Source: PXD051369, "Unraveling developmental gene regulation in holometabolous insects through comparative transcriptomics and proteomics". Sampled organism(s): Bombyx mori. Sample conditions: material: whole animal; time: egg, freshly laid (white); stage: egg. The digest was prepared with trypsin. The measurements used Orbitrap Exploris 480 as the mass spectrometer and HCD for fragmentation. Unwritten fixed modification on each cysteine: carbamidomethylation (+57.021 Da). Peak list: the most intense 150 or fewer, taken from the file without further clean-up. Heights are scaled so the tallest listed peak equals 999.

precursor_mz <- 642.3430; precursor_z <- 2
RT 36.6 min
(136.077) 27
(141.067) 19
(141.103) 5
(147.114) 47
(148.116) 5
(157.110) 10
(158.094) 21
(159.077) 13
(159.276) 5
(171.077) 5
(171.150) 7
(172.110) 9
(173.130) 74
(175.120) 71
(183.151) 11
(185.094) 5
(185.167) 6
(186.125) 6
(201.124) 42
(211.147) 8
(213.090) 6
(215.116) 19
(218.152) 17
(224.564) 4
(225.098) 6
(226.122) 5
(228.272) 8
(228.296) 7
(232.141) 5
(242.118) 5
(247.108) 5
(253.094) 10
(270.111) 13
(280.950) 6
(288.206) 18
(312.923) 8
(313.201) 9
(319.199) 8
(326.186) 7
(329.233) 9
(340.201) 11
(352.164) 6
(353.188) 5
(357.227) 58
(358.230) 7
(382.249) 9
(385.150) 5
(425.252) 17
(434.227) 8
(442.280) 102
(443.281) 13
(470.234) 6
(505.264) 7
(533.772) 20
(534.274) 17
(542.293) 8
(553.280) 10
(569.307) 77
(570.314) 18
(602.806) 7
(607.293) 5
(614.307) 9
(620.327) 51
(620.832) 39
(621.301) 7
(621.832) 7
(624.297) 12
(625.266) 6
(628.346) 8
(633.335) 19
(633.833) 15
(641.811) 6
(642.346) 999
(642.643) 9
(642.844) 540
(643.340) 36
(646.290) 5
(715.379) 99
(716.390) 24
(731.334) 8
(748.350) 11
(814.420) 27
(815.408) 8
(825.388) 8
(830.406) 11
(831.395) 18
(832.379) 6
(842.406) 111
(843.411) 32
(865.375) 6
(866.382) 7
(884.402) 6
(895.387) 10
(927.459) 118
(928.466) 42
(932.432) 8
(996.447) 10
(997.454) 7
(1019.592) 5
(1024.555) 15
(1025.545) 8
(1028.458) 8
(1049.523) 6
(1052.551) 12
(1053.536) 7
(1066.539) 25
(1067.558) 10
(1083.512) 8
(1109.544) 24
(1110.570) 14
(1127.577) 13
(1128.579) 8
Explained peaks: 175.120 y1 +R, 232.141 y2 +G, 442.280 y4 +PL, 628.346 y6 +GE, 715.379 y7 +S, 830.406 y8 +D, 927.459 y9 +P, 201.124 b2 +TV, 357.227 b3 +R, 569.307 b5 +PD, 842.406 b8 +SGE, 470.234 b9^2+ +P, 1052.551 b10 +L, 157.110 y1-H2O, 158.094 y1-NH3, 215.116 y2-NH3, 425.252 y4-NH3, 1066.539 y10-NH3, 533.772 y10-NH3^2+, 340.201 b3-NH3, 173.130 a2, 329.233 a3, 1024.555 a10, 633.335 parent-H2O^2+, 642.346 parent^2+, 183.151 internal PL-CO, 185.094 internal PD-CO, 211.147 internal PL, 213.090 internal PD, 358.230 b3 iso1, 443.281 y4 iso1, 534.274 y10-NH3^2+ iso1, 570.314 b5 iso1, 633.833 parent-H2O^2+ iso1, 642.844 parent^2+ iso1, 643.340 parent^2+ iso2, 843.411 b8 iso1, 928.466 y9 iso1
Candidates, best first:
* TVRPDSGEPLGR	99%
Mods: none; Error: +6.6 ppm; Matched intensity: 77%; Bond coverage: 9 of 11; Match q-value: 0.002